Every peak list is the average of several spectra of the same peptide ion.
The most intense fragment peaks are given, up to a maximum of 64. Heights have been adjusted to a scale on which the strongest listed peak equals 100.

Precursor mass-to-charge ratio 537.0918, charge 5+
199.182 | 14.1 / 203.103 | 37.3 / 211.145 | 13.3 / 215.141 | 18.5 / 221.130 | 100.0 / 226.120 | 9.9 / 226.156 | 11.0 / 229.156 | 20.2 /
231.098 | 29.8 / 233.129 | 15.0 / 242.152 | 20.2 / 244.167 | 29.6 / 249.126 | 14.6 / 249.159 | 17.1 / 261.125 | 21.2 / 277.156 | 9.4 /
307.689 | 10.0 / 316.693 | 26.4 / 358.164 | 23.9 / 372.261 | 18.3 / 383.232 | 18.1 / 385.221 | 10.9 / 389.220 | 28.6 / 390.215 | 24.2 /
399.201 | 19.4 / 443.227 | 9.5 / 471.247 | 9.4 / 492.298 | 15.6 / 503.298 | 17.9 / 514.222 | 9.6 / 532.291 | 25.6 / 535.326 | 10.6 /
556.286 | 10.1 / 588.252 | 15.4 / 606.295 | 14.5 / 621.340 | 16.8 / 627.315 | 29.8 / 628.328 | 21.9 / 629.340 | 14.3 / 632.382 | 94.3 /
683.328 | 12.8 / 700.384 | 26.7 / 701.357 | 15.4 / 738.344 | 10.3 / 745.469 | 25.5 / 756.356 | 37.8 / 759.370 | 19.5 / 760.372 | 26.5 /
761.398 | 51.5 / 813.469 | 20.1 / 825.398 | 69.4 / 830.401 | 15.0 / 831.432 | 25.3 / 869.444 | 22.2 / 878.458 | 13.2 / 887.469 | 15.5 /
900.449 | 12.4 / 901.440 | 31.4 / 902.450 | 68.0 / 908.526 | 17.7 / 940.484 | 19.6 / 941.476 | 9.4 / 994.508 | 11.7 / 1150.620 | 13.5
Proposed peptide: AANKFPAIIYGGKEAPLAIELDHDK
Conf.: very strong
Mods: none
Monoisotopic mass: 2680.4225 Da
Intensity explained: 25%
Organism: Escherichia coli
Order taken from the database: A1-K4, Y10-A15, P16-L17, H23-K25
Assigned peaks:
199.182 | 14.1 <none> / 203.103 | 37.3 <none> / 211.145 | 13.3 <none> / 215.141 | 18.5 <none> / 221.130 | 100.0 <none> / 226.120 | 9.9 <none> / 226.156 | 11.0 <none> / 229.156 | 20.2 <none> /
231.098 | 29.8 <none> / 233.129 | 15.0 <none> / 242.152 | 20.2 <none> / 244.167 | 29.6 <none> / 249.126 | 14.6 <none> / 249.159 | 17.1 <none> / 261.125 | 21.2 <none> / 277.156 | 9.4 <none> /
307.689 | 10.0 <none> / 316.693 | 26.4 <none> / 358.164 | 23.9 <int. ELD> / 372.261 | 18.3 <none> / 383.232 | 18.1 <none> / 385.221 | 10.9 <b4> / 389.220 | 28.6 <none> / 390.215 | 24.2 <int. NKF> /
399.201 | 19.4 <y3> / 443.227 | 9.5 <none> / 471.247 | 9.4 <int. IELD> / 492.298 | 15.6 <none> / 503.298 | 17.9 <none> / 514.222 | 9.6 <y4> / 532.291 | 25.6 <b5> / 535.326 | 10.6 <none> /
556.286 | 10.1 <none> / 588.252 | 15.4 <none> / 606.295 | 14.5 <none> / 621.340 | 16.8 <none> / 627.315 | 29.8 <y5> / 628.328 | 21.9 <y5 iso1> / 629.340 | 14.3 <b6> / 632.382 | 94.3 <none> /
683.328 | 12.8 <none> / 700.384 | 26.7 <b7> / 701.357 | 15.4 <none> / 738.344 | 10.3 <y6-H2O> / 745.469 | 25.5 <none> / 756.356 | 37.8 <y6> / 759.370 | 19.5 <none> / 760.372 | 26.5 <none> /
761.398 | 51.5 <none> / 813.469 | 20.1 <b8> / 825.398 | 69.4 <none> / 830.401 | 15.0 <none> / 831.432 | 25.3 <none> / 869.444 | 22.2 <y7> / 878.458 | 13.2 <y16++> / 887.469 | 15.5 <none> /
900.449 | 12.4 <none> / 901.440 | 31.4 <none> / 902.450 | 68.0 <none> / 908.526 | 17.7 <none> / 940.484 | 19.6 <y8> / 941.476 | 9.4 <y8 iso1> / 994.508 | 11.7 <none> / 1150.620 | 13.5 <y10>

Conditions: Sample origin: Escherichia coli. The technique used to fragment the peptides was HCD.